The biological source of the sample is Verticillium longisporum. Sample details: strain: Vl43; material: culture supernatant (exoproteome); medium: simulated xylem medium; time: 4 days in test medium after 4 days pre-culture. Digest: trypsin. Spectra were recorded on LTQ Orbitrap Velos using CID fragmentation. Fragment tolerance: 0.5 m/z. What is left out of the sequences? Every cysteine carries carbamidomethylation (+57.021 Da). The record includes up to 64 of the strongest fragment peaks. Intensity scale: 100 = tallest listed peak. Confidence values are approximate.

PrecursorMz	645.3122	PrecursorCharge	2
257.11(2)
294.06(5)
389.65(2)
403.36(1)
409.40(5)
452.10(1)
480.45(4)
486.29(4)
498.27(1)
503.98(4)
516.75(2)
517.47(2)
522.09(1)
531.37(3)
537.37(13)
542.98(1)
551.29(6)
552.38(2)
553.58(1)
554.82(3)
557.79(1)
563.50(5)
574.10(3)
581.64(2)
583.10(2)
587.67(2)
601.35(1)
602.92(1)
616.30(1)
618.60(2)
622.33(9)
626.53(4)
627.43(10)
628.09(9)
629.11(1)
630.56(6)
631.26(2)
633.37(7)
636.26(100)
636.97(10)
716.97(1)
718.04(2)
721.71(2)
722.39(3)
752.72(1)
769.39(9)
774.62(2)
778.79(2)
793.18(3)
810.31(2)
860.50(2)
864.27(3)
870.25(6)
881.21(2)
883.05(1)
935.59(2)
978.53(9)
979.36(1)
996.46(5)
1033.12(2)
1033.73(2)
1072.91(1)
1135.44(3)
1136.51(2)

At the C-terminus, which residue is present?
Lysine, symbol K.

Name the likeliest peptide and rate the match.
QGAYTFAAADFK, probability 0.99

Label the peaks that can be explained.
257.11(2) [unknown]
294.06(5) [y2]
389.65(2) [unknown]
403.36(1) [unknown]
409.40(5) [y3]
452.10(1) [unknown]
480.45(4) [y4]
486.29(4) [unknown]
498.27(1) [unknown]
503.98(4) [unknown]
516.75(2) [unknown]
517.47(2) [unknown]
522.09(1) [unknown]
531.37(3) [unknown]
537.37(13) [unknown]
542.98(1) [unknown]
551.29(6) [y5]
552.38(2) [y5 13C]
553.58(1) [unknown]
554.82(3) [unknown]
557.79(1) [unknown]
563.50(5) [unknown]
574.10(3) [unknown]
581.64(2) [unknown]
583.10(2) [unknown]
587.67(2) [unknown]
601.35(1) [unknown]
602.92(1) [unknown]
616.30(1) [unknown]
618.60(2) [unknown]
622.33(9) [y6]
626.53(4) [unknown]
627.43(10) [unknown]
628.09(9) [unknown]
629.11(1) [unknown]
630.56(6) [unknown]
631.26(2) [unknown]
633.37(7) [unknown]
636.26(100) [precursor-H2O++]
636.97(10) [unknown]
716.97(1) [unknown]
718.04(2) [unknown]
721.71(2) [unknown]
722.39(3) [b7-NH3]
752.72(1) [unknown]
769.39(9) [y7]
774.62(2) [unknown]
778.79(2) [unknown]
793.18(3) [unknown]
810.31(2) [b8]
860.50(2) [unknown]
864.27(3) [b9-NH3]
870.25(6) [unknown]
881.21(2) [unknown]
883.05(1) [unknown]
935.59(2) [unknown]
978.53(9) [b10-H2O]
979.36(1) [unknown]
996.46(5) [b10]
1033.12(2) [unknown]
1033.73(2) [unknown]
1072.91(1) [unknown]
1135.44(3) [unknown]
1136.51(2) [unknown]

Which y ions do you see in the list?
y2, y3, y4, y5, y6 and y7.

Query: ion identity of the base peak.
At m/z 636.26: precursor-H2O++, corresponding to the whole peptide after loss of water.

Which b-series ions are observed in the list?
b8 and b10.